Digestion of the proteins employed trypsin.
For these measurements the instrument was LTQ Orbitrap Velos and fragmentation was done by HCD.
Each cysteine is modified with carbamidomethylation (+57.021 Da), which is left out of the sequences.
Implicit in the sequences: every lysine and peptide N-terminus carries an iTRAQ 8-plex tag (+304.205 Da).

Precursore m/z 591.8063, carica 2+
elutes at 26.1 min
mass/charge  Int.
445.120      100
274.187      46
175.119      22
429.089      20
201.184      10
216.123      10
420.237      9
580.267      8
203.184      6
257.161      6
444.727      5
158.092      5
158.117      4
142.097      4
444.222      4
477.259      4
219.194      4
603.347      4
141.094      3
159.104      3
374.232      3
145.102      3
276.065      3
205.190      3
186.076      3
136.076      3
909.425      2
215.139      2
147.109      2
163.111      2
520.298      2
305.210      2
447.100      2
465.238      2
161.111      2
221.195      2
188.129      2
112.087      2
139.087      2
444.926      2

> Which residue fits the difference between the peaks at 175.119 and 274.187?
The interval measures 99.068 and matches valine (V), residue mass 99.068.

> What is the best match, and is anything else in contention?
{"CDLTDVR": 0.99}

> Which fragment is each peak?
175.12: y1
274.19: y2
603.35: y5
465.24: b1
580.27: b2
909.43: b5
158.09: y1-NH3
257.16: y2-NH3
112.09: immonium R-NH3
305.21: whole tag

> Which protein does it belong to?
RAB22A, member RAS oncogene family (Predicted), isoform CRA_b (Rab22a, A0A9K3Y893, Rattus norvegicus), residues 120 to 126 (not unique: other genes encoding it, 1).